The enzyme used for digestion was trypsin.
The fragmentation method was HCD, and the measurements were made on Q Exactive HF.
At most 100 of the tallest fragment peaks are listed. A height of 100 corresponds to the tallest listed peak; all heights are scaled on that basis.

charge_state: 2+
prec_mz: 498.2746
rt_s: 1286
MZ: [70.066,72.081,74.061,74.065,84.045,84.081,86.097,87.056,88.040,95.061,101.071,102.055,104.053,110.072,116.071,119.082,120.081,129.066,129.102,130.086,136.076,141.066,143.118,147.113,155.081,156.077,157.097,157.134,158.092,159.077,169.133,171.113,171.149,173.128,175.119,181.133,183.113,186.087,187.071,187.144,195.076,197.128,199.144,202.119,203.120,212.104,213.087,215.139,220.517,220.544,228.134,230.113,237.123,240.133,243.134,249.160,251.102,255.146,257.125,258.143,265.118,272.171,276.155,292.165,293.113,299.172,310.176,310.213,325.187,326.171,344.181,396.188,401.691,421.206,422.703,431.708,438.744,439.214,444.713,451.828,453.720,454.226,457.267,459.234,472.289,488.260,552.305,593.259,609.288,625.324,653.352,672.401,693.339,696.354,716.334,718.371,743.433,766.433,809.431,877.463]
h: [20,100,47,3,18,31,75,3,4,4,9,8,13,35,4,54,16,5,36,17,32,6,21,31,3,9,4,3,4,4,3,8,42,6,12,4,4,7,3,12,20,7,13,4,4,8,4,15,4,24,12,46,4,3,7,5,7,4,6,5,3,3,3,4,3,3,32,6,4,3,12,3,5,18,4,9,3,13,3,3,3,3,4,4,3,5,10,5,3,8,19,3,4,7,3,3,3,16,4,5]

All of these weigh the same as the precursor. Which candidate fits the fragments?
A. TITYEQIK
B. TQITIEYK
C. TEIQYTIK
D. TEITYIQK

B. Ion matches (b and y): 2 for A, 7 for B, 2 for C and 2 for D.

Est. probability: 99%
Peak labels: 147.113: y1, 310.176: y2, 439.214: y3, 552.305: y4, 653.352: y5, 766.433: y6, 230.113: b2, 129.102: y1-H2O, 130.086: y1-NH3, 292.165: y2-H2O, 421.206: y3-H2O, 877.463: y7-NH3, 438.744: y7-H2O²⁺, 212.104: b2-H2O, 213.087: b2-NH3, 325.187: b3-H2O, 326.171: b3-NH3, 74.061: a1, 202.119: a2, 344.181: int TIE, 457.267: int ITIE, 84.045: Imm-E-H2O, 84.081: Imm-K-NH3, 86.097: Imm-L/I, 101.071: Imm-Q, 102.055: Imm-E, 136.076: Imm-Y